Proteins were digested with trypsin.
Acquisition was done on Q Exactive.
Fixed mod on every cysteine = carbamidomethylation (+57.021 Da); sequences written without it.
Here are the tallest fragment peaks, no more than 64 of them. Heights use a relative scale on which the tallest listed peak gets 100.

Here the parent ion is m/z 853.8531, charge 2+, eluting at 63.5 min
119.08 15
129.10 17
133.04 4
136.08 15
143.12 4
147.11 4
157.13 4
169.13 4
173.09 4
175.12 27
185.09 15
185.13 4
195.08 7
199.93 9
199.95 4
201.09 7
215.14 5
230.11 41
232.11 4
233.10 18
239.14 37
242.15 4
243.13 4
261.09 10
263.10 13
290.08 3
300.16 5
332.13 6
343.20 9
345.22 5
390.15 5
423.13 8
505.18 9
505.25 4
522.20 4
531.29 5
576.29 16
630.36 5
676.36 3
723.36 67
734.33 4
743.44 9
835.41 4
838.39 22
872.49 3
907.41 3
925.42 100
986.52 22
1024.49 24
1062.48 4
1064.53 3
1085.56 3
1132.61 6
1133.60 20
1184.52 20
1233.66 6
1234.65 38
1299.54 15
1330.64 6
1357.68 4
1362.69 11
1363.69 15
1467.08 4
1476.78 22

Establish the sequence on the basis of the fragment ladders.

For the precursor at m/z 853.8531 in charge state 2+, the neutral mass is 1705.692 Da.

y ladder, read from the C-terminal end, beginning with water plus a proton (19.018):
y1 175.12: +156.10 = R
y3 345.22: +170.10 = a gap that fits A + V, or G + L/I (order open)
y4 505.25: +160.03 = C(+57.02)
y5 576.29: +71.04 = A
y6 723.36: +147.07 = F
y7 838.39: +115.03 = possibly D
y8 925.42: +87.03 = S
y9 1024.49: +99.07 = V
y10 1184.52: +160.03 = C(+57.02)
y11 1299.54: +115.02 = D
What remains between the final y ion and the whole peptide (MH+)? 407.16 = residues not identified by this step

Together the steps give [407.16 Da]DCVS[115.03 Da]FAC[170.10 Da]R, with each open stretch written as its mass.

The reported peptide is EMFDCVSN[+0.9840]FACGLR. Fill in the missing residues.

EMF accounts for the 407.16 gap (calc. 407.151).
N[+0.9840] accounts for the 115.03 gap (calc. 115.027).
GL accounts for the 170.10 gap (calc. 170.106).
Total: 1705.690 Da calculated, 1705.692 Da from the precursor.

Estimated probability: 99%
Identified fragments:
133.04  C(cam) immonium
175.12  y1
233.10  a2
261.09  b2
263.10  internal FD
345.22  y3
390.15  b3-H2O
423.13  internal FDC
505.18  b4-H2O
505.25  y4
522.20  internal FDCV
576.29  y5
723.36  y6
838.39  y7
907.41  y8-H2O
925.42  y8
1024.49  y9
1184.52  y10
1299.54  y11